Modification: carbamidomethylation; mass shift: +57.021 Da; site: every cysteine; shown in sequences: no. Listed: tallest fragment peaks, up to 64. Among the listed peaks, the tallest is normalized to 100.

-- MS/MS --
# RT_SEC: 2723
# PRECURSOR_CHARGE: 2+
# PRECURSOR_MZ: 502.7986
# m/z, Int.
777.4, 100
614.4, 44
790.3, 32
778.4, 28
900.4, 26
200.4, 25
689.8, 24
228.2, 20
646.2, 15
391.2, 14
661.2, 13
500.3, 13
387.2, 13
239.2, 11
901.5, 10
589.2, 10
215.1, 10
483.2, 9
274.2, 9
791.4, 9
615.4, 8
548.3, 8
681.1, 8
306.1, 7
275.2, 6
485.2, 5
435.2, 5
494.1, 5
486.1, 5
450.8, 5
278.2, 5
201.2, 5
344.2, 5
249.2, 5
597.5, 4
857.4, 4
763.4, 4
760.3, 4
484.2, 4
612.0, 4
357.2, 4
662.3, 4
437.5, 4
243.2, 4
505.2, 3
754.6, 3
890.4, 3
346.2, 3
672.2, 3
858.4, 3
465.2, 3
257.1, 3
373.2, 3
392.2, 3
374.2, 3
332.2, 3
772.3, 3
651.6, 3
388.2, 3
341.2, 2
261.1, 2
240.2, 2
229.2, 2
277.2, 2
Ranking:
1) NLYNLIVR: secure, 99%
Modifications: none | Molecular formula: C46H77N13O12 | Precursor error: +1.2 ppm | Explained intensity: 46% | Bond coverage: 6 of 7 | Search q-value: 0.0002 | Protein's organism: Bacillus subtilis | Measured neutral mass: 1003.583 Da
Peak annotations:
  274.2 y2 +VR
  387.2 y3 +I
  500.3 y4 +L
  614.4 y5 +N
  777.4 y6 +Y
  890.4 y7 +L
  228.2 b2 +NL
  391.2 b3 +Y
  505.2 b4 +N
  257.1 y2-NH3
  483.2 y4-NH3
  373.2 b3-H2O
  388.2 y3 iso1
  392.2 b3 iso1
  484.2 y4-NH3 iso1
  615.4 y5 iso1
  778.4 y6 iso1

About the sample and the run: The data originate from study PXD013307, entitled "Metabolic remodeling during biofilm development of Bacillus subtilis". Biological source: Bacillus subtilis subsp. subtilis NCIB 3610 = ATCC 6051 = DSM 10. Conditions of this sample: strain: NCIB 3610; material: pellicle biofilm cells; time: 32 h. The digestion used trypsin. Fragmentation mode: HCD. Fragments were measured at unit resolution, so match them within 0.5 m/z.